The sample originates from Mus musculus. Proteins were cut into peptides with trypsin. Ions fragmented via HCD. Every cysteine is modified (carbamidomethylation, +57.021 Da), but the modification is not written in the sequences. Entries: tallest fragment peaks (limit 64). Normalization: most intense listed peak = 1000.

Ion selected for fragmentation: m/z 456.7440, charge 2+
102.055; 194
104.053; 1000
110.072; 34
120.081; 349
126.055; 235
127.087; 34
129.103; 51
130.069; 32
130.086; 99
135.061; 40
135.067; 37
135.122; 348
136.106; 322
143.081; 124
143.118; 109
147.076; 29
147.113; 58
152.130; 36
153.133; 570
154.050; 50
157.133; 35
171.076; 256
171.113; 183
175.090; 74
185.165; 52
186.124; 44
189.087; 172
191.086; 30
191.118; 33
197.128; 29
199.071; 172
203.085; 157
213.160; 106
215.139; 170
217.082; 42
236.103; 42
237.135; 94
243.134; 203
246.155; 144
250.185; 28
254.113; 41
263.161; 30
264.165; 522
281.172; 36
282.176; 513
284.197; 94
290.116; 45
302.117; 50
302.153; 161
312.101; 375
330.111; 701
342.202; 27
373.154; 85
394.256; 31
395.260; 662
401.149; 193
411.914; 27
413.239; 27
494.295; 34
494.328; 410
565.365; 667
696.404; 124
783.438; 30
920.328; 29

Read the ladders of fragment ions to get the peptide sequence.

Given a precursor m/z of 456.7440 and a charge of 2+, the neutral mass equals 911.473 Da.

y-ion series, C-terminus onward, starting at 19.018 (water plus a proton):
y1 153.133: +134.115 = K(+6.02)
y2 282.176: +129.043 = E
y3 395.260: +113.084 = L/I
y4 494.328: +99.068 = V
y5 565.365: +71.037 = A
y6 696.404: +131.039 = M
y7 783.438: +87.034 = S
End of the y ladder to MH+: 129.04 = E

We match the spectrum to ESMAVLEK(+6.02), calculated mass 911.473 Da. Caveat: nothing in these steps tells L from I.

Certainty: almost certain, 99%
Fragment matches:
153.133,y1
282.176,y2
395.260,y3
494.328,y4
565.365,y5
696.404,y6
783.438,y7
217.082,b2
135.122,y1-H2O
136.106,y1-NH3
264.165,y2-H2O
199.071,b2-H2O
330.111,b3-H2O
401.149,b4-H2O
102.055,a1
189.087,a2
143.118,AV-CO internal
171.113,AV internal
175.090,MA-CO internal
185.165,VL-CO internal
203.085,MA internal
213.160,VL internal
215.139,LE-CO internal
243.134,LE internal
284.197,AVL internal
290.116,SMA internal
302.153,MAV internal
342.202,VLE internal
413.239,AVLE internal
104.053,M immonium